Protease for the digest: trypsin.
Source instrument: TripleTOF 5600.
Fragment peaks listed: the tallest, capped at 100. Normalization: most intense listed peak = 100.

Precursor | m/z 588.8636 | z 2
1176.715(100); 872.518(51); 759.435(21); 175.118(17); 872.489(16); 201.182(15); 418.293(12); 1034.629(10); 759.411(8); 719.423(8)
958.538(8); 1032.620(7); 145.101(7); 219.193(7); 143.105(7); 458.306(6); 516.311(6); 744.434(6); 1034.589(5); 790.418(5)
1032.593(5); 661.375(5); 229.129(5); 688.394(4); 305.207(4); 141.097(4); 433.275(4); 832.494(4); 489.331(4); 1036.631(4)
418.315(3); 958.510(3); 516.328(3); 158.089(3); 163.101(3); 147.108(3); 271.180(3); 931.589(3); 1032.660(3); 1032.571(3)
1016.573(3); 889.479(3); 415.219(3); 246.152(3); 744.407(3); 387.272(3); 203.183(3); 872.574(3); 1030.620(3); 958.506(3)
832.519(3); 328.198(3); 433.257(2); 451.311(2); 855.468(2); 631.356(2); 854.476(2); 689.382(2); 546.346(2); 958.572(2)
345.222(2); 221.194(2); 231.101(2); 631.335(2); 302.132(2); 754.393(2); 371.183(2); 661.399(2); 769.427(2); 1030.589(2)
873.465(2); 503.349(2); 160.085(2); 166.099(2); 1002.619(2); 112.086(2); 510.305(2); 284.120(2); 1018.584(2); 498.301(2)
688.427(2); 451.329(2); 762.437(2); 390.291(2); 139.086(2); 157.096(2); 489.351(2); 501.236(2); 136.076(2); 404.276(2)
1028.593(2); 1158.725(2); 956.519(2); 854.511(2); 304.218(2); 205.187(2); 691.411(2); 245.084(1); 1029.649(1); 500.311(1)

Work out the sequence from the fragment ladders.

Converting the precursor at m/z 588.8636 (2+) to neutral mass gives 1175.713 Da.

y ions, from the C-terminus, starting at water plus a proton (19.018):
y1 175.118: +156.100 = R
y2 246.152: +71.034 = A
y3 345.222: +99.070 = V
y4 458.306: +113.084 = L/I
y6 688.394: +230.088 = possibly E + T (order not shown)
y7 759.435: +71.041 = A
Whole peptide (MH+) minus the last y ion: 417.28 = L/I with the terminal +304.21

b series, N-terminal residue first, counted from a proton (1.007):
b1 418.293: +417.286 = L/I with the terminal +304.21
b2 489.331: +71.038 = A
b4 719.423: +230.092 = possibly E + T, or M + V (order not shown)
b5 832.519: +113.096 = L/I
b6 931.589: +99.070 = V
b7 1002.619: +71.030 = A
From the last b ion to the whole peptide (MH+, less water): 156.09 = R

Putting the steps together: (itraq8)-LA{230.092}LVAR. This is not a full sequence. Mass does not tell L from I, so L stands for either.

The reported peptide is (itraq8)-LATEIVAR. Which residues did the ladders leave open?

230.092: TE, 230.090 by calculation
Total: 1175.718 Da calculated, 1175.713 Da from the precursor.

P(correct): 99%
Annotated peaks: 175.118 y1, 246.152 y2, 345.222 y3, 458.306 y4, 688.394 y6, 759.435 y7, 418.293 b1, 489.331 b2, 719.423 b4, 832.519 b5, 931.589 b6, 1002.619 b7, 158.089 y1-NH3, 229.129 y2-NH3, 328.198 y3-NH3, 1176.715 precursor, 112.086 imm R-NH3